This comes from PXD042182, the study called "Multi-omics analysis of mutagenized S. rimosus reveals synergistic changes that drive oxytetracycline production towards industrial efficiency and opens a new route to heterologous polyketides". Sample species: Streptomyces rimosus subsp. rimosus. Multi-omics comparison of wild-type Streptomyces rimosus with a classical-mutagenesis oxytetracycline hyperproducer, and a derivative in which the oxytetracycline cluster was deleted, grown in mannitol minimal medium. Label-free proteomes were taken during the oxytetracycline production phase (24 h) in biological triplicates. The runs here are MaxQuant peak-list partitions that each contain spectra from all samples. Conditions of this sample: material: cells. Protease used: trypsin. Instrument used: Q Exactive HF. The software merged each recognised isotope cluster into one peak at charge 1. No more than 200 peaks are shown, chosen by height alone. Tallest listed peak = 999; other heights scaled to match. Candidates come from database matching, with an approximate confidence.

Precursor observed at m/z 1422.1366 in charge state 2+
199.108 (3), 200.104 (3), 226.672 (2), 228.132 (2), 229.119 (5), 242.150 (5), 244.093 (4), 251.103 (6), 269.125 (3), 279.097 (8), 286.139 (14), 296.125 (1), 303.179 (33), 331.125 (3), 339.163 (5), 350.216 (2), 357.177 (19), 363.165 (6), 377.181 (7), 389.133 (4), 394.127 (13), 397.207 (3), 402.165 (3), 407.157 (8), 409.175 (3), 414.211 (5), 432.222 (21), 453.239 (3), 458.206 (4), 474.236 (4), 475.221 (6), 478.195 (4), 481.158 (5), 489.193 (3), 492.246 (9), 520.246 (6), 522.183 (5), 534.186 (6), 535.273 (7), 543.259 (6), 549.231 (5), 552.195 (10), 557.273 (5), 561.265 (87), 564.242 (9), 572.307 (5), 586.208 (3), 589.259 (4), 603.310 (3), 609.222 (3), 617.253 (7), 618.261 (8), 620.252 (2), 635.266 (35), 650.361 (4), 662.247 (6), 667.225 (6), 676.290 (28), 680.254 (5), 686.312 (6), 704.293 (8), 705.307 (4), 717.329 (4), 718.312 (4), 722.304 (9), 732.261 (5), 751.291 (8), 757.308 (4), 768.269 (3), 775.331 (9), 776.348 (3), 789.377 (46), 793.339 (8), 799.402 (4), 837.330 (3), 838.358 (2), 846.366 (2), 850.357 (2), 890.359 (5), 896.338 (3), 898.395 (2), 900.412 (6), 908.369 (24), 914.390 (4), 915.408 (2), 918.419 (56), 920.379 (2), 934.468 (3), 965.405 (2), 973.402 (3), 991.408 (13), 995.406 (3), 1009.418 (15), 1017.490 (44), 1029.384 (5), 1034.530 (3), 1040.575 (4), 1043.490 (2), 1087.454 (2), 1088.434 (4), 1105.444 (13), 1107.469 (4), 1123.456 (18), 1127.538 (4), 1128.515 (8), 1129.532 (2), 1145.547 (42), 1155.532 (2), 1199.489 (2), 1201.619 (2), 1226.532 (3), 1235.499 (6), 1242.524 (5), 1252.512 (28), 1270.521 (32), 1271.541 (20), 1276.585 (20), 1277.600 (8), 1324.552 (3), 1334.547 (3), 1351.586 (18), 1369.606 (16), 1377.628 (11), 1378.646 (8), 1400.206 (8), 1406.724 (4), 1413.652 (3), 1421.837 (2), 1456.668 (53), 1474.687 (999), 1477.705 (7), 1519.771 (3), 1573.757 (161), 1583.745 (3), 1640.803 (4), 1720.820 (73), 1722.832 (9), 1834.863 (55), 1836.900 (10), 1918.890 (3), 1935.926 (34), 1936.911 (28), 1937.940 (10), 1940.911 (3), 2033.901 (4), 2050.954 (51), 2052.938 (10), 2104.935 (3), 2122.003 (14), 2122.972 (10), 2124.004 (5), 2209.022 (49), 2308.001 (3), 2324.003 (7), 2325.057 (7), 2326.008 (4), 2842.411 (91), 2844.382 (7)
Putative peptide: AGIDYDSADTNFVPTMQVELDEEGAR [firm, 99%]
Modifications: none
Formula: C120H183N31O47S
Error: -0.6 ppm
Bond coverage: 21 of 25
Source protein: Probable transcriptional regulatory protein SRIMR7_34210 (SRIMR7_34210, A0ABY3ZBQ4)
Location: 191-216
Species: Streptomyces rimosus
Order taken from the database: A1-I3, G24-R26
Explained peaks:
internal-PT	199.11
internal-ID	229.12
b(3)	242.15
internal-DY-CO	251.10
internal-DY	279.10
internal-GID	286.14
y(3)	303.18
internal-DTN	331.13
b(4)-H2O	339.16
b(4)	357.18
internal-TNF	363.17
internal-DSAD	389.13
internal-DYD	394.13
internal-ADTN	402.17
y(4)-H2O	414.21
y(4)	432.22
internal-PTMQ	458.21
internal-DTNF	478.20
internal-DYDS	481.16
a(5)	492.25
b(5)	520.25
y(5)-H2O	543.26
internal-PTMQV	557.27
y(5)	561.27
b(6)-H2O	617.25
b(6)	635.27
y(6)	676.29
b(7)-H2O	704.29
b(7)	722.30
b(8)-H2O	775.33
y(7)	789.38
b(8)	793.34
b(9)-H2O	890.36
y(8)-H2O	900.41
b(9)	908.37
y(8)	918.42
b(10)-H2O	991.41
b(10)	1009.42
y(9)	1017.49
b(11)-H2O	1105.44
b(11)	1123.46
y(10)-H2O	1127.54
y(10)-NH3	1128.52
y(10)	1145.55
a(12)	1242.52
b(12)-H2O	1252.51
b(12)	1270.52
y(11)	1276.59
b(13)-H2O	1351.59
b(13)	1369.61
y(12)	1377.63
p-NH3^2	1413.65
y(13)-H2O	1456.67
y(13)	1474.69
y(14)	1573.76
y(15)	1720.82
y(16)	1834.86
y(17)-NH3	1918.89
y(17)	1935.93
y(18)-NH3	2033.90
y(18)	2050.95
y(19)-NH3	2104.94
y(19)	2122.00
y(20)	2209.02
y(21)	2324.00